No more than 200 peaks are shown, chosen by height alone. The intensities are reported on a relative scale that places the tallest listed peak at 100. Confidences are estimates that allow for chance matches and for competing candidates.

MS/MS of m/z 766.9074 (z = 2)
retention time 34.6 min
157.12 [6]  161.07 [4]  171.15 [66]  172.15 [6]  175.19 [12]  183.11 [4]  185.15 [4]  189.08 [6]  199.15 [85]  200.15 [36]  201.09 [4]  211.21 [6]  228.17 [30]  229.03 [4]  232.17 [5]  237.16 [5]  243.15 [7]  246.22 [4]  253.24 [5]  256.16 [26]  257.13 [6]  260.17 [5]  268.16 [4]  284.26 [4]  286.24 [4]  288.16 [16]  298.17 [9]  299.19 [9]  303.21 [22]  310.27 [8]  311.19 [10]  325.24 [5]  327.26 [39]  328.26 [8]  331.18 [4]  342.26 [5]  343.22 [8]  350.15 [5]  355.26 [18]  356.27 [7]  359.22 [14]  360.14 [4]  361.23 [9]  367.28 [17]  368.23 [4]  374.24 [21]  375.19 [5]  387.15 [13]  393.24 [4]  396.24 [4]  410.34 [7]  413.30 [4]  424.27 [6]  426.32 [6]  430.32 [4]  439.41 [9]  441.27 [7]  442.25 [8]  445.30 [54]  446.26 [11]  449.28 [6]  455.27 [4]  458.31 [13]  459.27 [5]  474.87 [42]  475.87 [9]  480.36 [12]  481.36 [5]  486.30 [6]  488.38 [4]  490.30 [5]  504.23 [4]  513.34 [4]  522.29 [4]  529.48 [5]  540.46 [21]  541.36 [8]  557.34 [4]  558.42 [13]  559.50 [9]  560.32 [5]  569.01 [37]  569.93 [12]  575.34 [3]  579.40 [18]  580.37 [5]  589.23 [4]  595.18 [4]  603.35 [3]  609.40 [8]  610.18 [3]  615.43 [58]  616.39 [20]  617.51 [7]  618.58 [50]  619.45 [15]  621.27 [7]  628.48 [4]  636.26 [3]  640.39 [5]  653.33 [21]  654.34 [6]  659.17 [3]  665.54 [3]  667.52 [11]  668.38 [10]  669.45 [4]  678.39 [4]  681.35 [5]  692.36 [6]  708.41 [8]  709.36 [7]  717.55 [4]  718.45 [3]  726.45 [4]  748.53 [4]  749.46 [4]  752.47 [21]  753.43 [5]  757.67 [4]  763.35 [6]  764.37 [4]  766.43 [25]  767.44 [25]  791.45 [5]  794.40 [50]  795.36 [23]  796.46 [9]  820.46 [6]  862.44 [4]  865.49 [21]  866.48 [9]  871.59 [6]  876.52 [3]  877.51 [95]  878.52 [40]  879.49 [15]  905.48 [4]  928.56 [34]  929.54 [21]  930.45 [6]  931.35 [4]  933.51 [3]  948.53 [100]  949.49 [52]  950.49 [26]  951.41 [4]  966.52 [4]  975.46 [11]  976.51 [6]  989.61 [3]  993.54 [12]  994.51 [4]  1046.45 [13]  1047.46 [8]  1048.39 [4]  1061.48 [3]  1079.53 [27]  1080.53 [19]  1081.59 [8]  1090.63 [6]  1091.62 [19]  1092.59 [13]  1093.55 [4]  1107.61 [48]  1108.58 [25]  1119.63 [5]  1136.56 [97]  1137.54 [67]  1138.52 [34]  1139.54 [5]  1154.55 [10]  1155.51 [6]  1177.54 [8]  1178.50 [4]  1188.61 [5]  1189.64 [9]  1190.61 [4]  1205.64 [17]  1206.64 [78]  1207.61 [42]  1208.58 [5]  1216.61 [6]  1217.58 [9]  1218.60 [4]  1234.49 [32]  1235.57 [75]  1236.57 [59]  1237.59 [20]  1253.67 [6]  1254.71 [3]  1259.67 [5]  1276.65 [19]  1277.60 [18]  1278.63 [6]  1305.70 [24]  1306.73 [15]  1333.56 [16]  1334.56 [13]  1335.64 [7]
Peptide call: NLVVNQLVYEEGR
Match confidence: 0.90
Mods: none
Elemental formula: C67H109N19O22
Calculated mass: 1531.7995 Da
Precursor mass error: +0.5 ppm
Matched intensity: 18%
Bond coverage: 11 of 12
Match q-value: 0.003
Peaks accounted for: 175.19 -> y1, 211.21 -> b2-NH3, 228.17 -> b2, 232.17 -> y2, 310.27 -> b3-NH3, 327.26 -> b3, 343.22 -> y3-H2O, 361.23 -> y3, 426.32 -> b4, 490.30 -> y4, 522.29 -> b5-H2O, 540.46 -> b5, 541.36 -> b5 13C, 653.33 -> y5, 654.34 -> y5 13C, 752.47 -> y6, 753.43 -> y6 13C, 865.49 -> y7, 866.48 -> y7 13C, 993.54 -> y8, 994.51 -> y8 13C, 1107.61 -> y9, 1108.58 -> y9 13C, 1188.61 -> y10-H2O, 1189.64 -> y10-NH3, 1190.61 -> y10-NH3 13C, 1206.64 -> y10, 1207.61 -> y10 13C, 1305.70 -> y11, 1306.73 -> y11 13C

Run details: Sample details: organism: enrichment culture (Acetobacterium wieringae and Comamonas sp.); material: cells; medium: H2/bicarbonate minimal medium; treatment: no isoprene; time: 10 days. Digestion: trypsin. Spectra were recorded on Orbitrap Fusion Lumos using HCD fragmentation. Fragment masses are of low resolution, good to about 0.5 m/z.